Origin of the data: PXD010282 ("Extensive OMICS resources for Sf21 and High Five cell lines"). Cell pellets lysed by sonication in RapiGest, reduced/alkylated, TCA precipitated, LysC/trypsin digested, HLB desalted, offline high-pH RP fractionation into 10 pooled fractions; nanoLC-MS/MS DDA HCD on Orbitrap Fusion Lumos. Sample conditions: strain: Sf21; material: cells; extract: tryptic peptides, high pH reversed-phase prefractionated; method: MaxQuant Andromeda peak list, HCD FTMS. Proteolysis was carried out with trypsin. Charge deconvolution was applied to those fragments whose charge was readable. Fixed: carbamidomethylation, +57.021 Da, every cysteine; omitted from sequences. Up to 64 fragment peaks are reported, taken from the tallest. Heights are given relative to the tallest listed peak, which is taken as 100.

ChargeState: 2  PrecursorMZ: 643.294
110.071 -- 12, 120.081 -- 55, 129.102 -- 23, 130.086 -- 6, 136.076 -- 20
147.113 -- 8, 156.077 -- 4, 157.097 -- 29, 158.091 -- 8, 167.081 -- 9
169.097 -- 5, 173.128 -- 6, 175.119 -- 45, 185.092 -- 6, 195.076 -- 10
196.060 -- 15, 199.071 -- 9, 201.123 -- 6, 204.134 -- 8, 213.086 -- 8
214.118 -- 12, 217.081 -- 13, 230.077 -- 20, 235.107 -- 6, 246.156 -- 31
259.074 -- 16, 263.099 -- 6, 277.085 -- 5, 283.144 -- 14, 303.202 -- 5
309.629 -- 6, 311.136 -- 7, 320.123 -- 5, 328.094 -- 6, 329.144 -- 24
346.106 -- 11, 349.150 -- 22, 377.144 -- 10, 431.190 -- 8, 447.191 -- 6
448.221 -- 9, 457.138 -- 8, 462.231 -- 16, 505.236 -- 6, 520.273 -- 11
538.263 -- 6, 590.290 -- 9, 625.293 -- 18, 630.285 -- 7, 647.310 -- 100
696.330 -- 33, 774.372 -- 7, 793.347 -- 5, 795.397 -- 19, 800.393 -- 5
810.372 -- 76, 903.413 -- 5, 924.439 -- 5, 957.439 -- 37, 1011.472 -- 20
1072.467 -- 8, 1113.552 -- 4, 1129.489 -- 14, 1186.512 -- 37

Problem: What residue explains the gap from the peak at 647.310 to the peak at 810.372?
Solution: Here the gap is 163.062, a match for tyrosine (Y) with its residue mass of 163.063.

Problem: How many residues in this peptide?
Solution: The peptide has 12 residues.

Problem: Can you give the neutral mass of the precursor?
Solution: Applying (m/z − 1.00728) × 2 yields 1284.573 Da.

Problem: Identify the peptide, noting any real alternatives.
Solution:
  VGGDFYGQSEAR [99%]

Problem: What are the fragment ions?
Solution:
- 120.081: imm(F)
- 129.102: a2
- 136.076: imm(Y)
- 157.097: b2
- 158.091: y1-NH3
- 175.119: y1
- 199.071: int SE-H2O
- 214.118: b3
- 217.081: int SE
- 230.077: int GGD
- 246.156: y2
- 311.136: b4-H2O
- 320.123: int GDF
- 329.144: b4
- 349.150: int YGQ
- 377.144: int GGDF
- 462.231: y4
- 590.290: y5
- 630.285: y6-NH3
- 647.310: y6
- 793.347: y7-NH3
- 810.372: y7
- 957.439: y8
- 1072.467: y9
- 1129.489: y10
- 1186.512: y11

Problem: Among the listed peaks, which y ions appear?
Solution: y1, y2, y4, y5, y6, y7, y8, y9, y10 and y11.